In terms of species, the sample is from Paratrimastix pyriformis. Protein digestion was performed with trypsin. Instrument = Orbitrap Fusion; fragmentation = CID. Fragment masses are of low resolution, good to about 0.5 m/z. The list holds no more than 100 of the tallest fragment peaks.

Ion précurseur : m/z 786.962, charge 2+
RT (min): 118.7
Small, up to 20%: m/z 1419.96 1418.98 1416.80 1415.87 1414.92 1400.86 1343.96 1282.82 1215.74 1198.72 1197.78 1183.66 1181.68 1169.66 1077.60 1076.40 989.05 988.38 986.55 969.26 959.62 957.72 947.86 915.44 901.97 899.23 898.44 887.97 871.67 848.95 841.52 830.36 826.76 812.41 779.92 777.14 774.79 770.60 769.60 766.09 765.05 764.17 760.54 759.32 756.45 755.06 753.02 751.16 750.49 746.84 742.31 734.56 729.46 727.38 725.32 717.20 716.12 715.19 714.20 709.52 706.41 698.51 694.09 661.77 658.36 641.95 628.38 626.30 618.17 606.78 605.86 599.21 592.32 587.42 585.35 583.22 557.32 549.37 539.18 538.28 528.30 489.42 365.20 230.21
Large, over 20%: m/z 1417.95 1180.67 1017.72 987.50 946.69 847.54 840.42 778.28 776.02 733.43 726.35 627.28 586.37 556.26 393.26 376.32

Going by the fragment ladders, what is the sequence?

The precursor ion (m/z 786.962, charge 2+) has a neutral mass of 1571.909 Da.

y ladder from the C-terminus, baseline water + proton = 19.018:
y1 376.32: +357.30 = K(+229.16)
y2 489.42: +113.10 = L/I
y3 586.37: +96.95 = P
y4 733.43: +147.06 = F
y5 847.54: +114.11 = N
y6 946.69: +99.15 = V
y7 1017.72: +71.03 = A
y8 1180.67: +162.95 = Y
The last y ion falls 392.25 short of MH+, which corresponds to Y with the terminal +229.16

b series, read from the N-terminus, beginning at a proton (1.007):
b1 393.26: +392.25 = Y with the terminal +229.16
b2 556.26: +163.00 = Y
b3 627.28: +71.02 = A
b4 726.35: +99.07 = V
b5 840.42: +114.07 = N
b6 987.50: +147.08 = F
b8 1197.78: +210.28 = a mass that would fit L/I + P
What is left from the last b ion to MH+ less water: 357.13 = K(+229.16)

Peptide match (+229.16)-YYAVNFPLK(+229.16); calc. mass 1571.912 Da. The steps do not tell L from I, so the letters chosen there are not shown by the ladders.

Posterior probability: 99%
Marked peaks: 586.37: y3; 987.50: b6; 726.35: b4; 778.28: p-H2O++; 847.54: y5; 840.42: b5; 627.28: b3; 733.43: y4; 1180.67: y8; 1017.72: y7; 376.32: y1; 556.26: b2; 946.69: y6; 393.26: b1; 1197.78: b8; 841.52: b5 M+1; 489.42: y2; 365.20: a1; 734.56: y4 M+1; 727.38: b4 M+1; 988.38: b6 M+1; 587.42: y3 M+1; 557.32: b2 M+1; 812.41: a5; 528.30: a2; 628.38: b3 M+1; 1169.66: a8; 1181.68: y8 M+1; 538.28: b2-H2O; 1198.72: b8 M+1; 947.86: y6 M+1